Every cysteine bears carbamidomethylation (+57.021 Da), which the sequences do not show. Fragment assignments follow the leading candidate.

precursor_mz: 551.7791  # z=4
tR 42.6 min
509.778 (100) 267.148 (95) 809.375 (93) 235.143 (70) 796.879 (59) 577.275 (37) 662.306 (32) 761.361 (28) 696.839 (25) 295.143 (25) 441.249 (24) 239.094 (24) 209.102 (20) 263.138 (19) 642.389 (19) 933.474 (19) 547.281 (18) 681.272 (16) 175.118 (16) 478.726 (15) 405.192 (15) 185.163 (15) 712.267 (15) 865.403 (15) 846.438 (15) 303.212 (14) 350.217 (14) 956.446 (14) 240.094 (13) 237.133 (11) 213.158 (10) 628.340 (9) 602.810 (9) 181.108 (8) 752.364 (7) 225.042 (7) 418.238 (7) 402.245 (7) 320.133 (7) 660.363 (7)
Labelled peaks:
175.118,y1
402.245,y4
628.340,y6
441.249,y8++
509.778,y9++
602.810,y11++
696.839,y13++
761.361,y14++
796.879,y15++
865.403,y16++
577.275,y16+++
263.138,b2
662.306,b12++
235.143,a2
547.281,p-H2O++++
181.108,int HA-CO
185.163,int VI-CO
209.102,int HA
213.158,int VI
237.133,int VH
350.217,int IVH
Top hit: YVIVHAEGMADHPRPELGGR
Certainty: almost certain, 99%
Formula: C96H150N30O28S; Matched intensity: 56%; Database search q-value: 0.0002; Protein match: Putative 2,3-bisphosphoglycerate-independent phosphoglycerate mutase (apgM, A0A0K2GIS0); Species: Nitrospira moscoviensis; Neutral mass: 2203.087 Da; Residues the ladder does not order: Y1-V2, I3-V4, G8-M9, A10-D11, P13-R14, P15-E16, L17-G19

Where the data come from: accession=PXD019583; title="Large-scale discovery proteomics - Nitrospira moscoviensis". Sample: Nitrospira moscoviensis. Sample details: run type: fraction series; strain: M-1; genome: NZ_CP011801.1; material: cells; medium: NOB mineral salts medium with nitrite; setting: membrane bioreactor, steady state; extract: soluble protein fraction, high pH reversed-phase fractionated; fraction: high pH fraction 5. The digestion used trypsin. Spectra were acquired on Q Exactive.